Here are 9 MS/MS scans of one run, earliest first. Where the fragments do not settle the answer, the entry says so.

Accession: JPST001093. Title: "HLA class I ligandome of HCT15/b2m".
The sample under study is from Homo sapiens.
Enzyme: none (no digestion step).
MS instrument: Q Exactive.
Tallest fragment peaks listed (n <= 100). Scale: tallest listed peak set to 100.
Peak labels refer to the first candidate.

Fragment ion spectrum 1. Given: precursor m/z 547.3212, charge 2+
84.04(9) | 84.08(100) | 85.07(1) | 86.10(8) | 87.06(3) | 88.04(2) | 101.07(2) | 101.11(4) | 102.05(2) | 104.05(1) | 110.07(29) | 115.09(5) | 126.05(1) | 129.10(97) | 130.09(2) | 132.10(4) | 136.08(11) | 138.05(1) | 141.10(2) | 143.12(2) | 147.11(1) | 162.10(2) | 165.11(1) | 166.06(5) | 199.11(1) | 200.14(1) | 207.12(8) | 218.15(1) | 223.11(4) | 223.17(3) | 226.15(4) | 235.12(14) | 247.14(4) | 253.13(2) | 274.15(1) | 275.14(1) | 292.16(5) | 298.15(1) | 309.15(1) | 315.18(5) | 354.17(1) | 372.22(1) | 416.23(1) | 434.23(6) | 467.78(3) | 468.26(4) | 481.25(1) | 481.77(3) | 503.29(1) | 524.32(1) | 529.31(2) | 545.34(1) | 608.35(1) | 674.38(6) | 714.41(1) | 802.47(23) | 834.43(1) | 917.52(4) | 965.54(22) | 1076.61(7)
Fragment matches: 132.10 (y1 +L), 545.34 (y5), 674.38 (y6 +E), 802.47 (y7 +K), 965.54 (y8 +Y), 292.16 (b2 +KY), 481.77 (b8^2+), 274.15 (b2-H2O), 275.14 (b2-NH3), 101.11 (a1), 84.04 (Imm-E-H2O), 84.08 (Imm-K-NH3), 86.10 (Imm-L/I), 102.05 (Imm-E), 136.08 (Imm-Y)
Plausible peptides: {"KYKERGTVL": "98%"}
Molecular formula: C49H84N14O14
Observed mass: 1092.628 Da

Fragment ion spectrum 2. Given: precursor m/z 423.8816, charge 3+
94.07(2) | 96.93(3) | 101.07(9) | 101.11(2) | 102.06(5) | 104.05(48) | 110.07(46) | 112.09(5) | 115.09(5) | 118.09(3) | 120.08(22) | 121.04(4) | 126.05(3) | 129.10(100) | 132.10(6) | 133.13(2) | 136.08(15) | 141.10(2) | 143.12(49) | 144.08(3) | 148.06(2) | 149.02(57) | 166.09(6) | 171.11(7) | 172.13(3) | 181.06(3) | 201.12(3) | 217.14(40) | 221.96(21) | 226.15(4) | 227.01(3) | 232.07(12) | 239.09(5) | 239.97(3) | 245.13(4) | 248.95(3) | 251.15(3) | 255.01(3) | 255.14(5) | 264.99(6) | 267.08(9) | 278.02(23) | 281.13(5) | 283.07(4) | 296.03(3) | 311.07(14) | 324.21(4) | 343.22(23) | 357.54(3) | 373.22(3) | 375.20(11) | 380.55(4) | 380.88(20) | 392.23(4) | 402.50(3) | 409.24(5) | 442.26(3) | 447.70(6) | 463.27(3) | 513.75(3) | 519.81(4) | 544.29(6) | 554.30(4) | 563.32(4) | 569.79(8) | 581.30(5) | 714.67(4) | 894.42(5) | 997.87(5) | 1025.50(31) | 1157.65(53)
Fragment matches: none made
Plausible peptides: unidentified
Observed mass: 1268.623 Da

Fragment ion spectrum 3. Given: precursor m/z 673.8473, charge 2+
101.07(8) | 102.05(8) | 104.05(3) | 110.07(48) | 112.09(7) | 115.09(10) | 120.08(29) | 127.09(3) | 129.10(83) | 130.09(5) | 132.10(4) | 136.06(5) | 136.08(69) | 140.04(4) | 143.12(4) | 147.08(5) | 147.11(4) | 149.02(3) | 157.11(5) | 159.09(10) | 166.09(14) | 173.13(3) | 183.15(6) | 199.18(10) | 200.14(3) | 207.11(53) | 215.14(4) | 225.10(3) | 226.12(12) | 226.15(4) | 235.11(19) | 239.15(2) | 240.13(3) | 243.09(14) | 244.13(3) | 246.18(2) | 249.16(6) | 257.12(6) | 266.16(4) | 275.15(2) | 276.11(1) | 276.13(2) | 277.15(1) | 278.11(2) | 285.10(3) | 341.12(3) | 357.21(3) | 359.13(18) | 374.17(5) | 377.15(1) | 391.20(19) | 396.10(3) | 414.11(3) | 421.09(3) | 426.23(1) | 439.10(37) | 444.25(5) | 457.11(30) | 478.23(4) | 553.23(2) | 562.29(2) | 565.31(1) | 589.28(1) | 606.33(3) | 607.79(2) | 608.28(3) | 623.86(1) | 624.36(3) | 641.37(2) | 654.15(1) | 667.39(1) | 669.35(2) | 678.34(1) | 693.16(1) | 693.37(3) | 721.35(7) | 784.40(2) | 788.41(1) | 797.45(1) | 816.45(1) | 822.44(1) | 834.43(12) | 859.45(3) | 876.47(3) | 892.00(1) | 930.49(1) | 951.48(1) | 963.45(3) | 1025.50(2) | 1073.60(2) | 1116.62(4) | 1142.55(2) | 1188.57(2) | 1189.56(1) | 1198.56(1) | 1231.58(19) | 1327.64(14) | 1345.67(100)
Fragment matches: none made
Plausible peptides: no confident match
Observed mass: 1345.680 Da

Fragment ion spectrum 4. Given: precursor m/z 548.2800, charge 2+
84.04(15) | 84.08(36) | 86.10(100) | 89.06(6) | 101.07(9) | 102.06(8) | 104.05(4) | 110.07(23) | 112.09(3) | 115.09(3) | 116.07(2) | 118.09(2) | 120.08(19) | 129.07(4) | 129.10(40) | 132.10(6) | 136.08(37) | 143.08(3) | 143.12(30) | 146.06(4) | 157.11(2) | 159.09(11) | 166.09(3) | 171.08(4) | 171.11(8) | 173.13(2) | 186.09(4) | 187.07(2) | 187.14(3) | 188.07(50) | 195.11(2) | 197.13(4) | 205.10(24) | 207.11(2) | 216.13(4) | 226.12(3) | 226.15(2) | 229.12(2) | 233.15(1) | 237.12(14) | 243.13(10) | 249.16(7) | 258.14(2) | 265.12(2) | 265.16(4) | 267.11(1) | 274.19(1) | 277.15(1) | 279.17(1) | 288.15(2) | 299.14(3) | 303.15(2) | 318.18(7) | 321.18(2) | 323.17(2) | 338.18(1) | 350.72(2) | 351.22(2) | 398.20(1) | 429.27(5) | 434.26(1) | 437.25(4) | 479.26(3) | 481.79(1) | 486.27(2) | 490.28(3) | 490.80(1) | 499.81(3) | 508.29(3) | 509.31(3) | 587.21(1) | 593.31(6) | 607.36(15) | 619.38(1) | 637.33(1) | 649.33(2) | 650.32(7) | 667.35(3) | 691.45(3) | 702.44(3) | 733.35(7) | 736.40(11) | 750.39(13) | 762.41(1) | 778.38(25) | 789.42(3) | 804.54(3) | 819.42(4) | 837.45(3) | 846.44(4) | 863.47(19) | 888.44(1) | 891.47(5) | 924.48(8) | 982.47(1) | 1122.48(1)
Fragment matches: 205.10 (y1 +W), 318.18 (y2 +L), 593.31 (b5), 650.32 (b6 +G), 778.38 (b7 +Q), 891.47 (b8 +L), 303.15 (b2-NH3), 288.15 (b5-H2O^2+), 750.39 (a7), 863.47 (a8), 84.04 (Imm-Q-NH3), 86.10 (Imm-L/I), 101.07 (Imm-Q), 112.09 (Imm-R-NH3), 136.08 (Imm-Y), 159.09 (Imm-W)
Plausible peptides: {"RYTTAGQLW": "45%"}
Observed mass: 1094.545 Da
Apparently also in the isolation window: GLSTEGIYRV/2 at m/z 547.80, with 118.09 (y1), 171.11 (b2), 258.14 (b3), 274.19 (y2), 437.25 (y3), 607.36 (y5), 736.40 (y6), 837.45 (y7), 924.48 (y8)

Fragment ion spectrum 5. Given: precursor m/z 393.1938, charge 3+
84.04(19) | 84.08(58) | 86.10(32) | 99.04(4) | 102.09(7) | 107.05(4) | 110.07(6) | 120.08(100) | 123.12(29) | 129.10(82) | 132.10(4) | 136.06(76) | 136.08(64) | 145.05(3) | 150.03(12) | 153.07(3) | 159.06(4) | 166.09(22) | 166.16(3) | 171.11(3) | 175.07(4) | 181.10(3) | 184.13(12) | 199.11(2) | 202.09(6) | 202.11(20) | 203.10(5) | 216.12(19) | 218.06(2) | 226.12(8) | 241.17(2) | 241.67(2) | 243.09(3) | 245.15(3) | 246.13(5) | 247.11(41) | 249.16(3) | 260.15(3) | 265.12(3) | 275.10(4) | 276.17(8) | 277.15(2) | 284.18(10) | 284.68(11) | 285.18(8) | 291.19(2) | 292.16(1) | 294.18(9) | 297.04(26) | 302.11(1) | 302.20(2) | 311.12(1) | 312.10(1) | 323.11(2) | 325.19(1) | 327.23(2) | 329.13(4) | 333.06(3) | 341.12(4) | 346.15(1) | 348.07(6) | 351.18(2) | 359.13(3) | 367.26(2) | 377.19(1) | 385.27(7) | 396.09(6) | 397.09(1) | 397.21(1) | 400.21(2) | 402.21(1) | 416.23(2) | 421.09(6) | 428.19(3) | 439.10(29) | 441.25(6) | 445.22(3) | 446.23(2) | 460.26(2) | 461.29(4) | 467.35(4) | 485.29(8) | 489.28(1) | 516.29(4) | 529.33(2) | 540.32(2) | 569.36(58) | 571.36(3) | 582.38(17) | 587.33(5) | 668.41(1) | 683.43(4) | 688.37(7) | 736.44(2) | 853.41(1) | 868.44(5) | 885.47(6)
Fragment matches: 166.09 (y1 +F), 294.18 (y2 +K), 441.25 (y3 +F), 540.32 (y4 +V), 668.41 (y5 +K), 885.47 (y7 +CN), 276.17 (y2-H2O), 277.15 (y2-NH3), 868.44 (y7-NH3), 275.10 (b2-H2O), 311.12 (b5-NH3^2+), 265.12 (a2), 346.15 (CNK internal), 489.28 (NKVF internal), 84.04 (Imm-E-H2O), 84.08 (Imm-K-NH3), 120.08 (Imm-F), 136.08 (Imm-Y)
Plausible peptides: {"EYCNKVFKF": "98%"}
Molecular formula: C56H80N12O14S
Observed mass: 1176.560 Da

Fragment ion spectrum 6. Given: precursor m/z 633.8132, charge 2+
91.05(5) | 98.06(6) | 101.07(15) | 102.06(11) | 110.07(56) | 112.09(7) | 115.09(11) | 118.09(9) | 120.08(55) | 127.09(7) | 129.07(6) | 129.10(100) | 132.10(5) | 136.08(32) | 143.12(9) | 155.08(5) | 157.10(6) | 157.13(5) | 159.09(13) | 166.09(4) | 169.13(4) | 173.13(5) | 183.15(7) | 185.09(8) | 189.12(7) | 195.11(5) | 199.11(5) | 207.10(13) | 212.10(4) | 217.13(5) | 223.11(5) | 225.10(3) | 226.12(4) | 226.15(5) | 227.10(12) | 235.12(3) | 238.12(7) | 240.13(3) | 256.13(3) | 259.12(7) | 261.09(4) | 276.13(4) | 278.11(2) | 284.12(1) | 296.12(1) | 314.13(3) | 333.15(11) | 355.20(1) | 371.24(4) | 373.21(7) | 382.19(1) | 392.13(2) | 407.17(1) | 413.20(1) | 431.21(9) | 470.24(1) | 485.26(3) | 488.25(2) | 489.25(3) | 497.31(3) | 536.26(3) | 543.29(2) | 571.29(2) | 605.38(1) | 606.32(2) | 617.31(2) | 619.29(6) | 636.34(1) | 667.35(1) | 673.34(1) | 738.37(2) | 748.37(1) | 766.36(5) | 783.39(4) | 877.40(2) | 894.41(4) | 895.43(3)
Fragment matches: 118.09 (y1 +V), 189.12 (y2 +A), 373.21 (y4 +PS), 488.25 (b4), 619.29 (b5 +M), 766.36 (b6 +F), 894.41 (b7 +Q), 355.20 (y4-H2O), 470.24 (b4-H2O), 877.40 (b7-NH3), 101.07 (Imm-Q), 102.06 (Imm-E), 120.08 (Imm-F)
Plausible peptides: {"KVMEMFQPSAV": "90%"}
Molecular formula: C56H91N13O16S2
Observed mass: 1265.612 Da

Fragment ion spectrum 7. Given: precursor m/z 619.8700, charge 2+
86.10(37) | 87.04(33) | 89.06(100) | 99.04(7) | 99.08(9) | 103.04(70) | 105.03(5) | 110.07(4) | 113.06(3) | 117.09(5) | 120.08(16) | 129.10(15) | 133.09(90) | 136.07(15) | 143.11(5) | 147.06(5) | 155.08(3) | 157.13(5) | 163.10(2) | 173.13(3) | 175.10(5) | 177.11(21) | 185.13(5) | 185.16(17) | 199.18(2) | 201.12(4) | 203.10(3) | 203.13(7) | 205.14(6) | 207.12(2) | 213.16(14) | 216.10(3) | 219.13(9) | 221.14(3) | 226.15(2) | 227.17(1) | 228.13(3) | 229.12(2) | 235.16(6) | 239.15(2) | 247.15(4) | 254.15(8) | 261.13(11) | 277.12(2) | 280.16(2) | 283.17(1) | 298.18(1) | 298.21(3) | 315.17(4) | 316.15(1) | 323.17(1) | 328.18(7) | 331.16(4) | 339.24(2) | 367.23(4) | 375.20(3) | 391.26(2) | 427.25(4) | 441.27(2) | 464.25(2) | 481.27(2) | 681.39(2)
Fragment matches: 219.13 (y2 +TV), 213.16 (b2 +VL), 427.25 (b4 +VD), 201.12 (y2-H2O), 315.17 (y3-H2O), 316.15 (y3-NH3), 681.39 (y7-H2O), 185.16 (a2), 86.10 (Imm-L/I)
Plausible peptides: {"VLVDLPGVINTV": "45%"}
Observed mass: 1237.725 Da

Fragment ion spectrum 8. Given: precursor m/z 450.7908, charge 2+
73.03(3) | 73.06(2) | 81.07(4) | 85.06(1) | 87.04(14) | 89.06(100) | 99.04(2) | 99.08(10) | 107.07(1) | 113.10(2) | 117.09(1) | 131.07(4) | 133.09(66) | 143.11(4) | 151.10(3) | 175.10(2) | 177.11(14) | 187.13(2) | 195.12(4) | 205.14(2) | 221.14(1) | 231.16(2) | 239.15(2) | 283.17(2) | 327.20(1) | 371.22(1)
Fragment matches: none made
Plausible peptides: no peptide assigned
Observed mass: 899.567 Da

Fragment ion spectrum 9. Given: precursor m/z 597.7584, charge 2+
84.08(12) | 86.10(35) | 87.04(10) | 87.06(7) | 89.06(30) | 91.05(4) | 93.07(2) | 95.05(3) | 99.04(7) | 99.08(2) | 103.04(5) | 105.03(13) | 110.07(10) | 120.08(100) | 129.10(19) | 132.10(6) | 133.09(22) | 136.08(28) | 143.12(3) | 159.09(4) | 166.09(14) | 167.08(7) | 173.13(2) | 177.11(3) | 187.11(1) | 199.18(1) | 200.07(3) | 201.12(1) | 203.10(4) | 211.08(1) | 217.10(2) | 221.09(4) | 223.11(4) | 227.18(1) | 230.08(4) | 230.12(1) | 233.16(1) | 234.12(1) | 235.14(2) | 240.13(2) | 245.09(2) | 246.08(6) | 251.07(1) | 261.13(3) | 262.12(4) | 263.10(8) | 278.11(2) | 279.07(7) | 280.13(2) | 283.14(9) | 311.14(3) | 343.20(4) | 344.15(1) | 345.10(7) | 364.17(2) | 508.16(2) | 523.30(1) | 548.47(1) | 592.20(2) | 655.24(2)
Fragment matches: 166.09 (y1 +F), 280.13 (y2 +N), 311.14 (b2 +FY), 655.24 (b5 +NDD), 262.12 (y2-H2O), 263.10 (y2-NH3), 283.14 (a2), 230.08 (ND internal), 278.11 (YN internal), 344.15 (DDI internal), 345.10 (NDD internal), 508.16 (YNDD internal), 86.10 (Imm-L/I), 87.06 (Imm-N), 120.08 (Imm-F), 136.08 (Imm-Y)
Plausible peptides: {"FYNDDIFNF": "50%"}
Observed mass: 1193.502 Da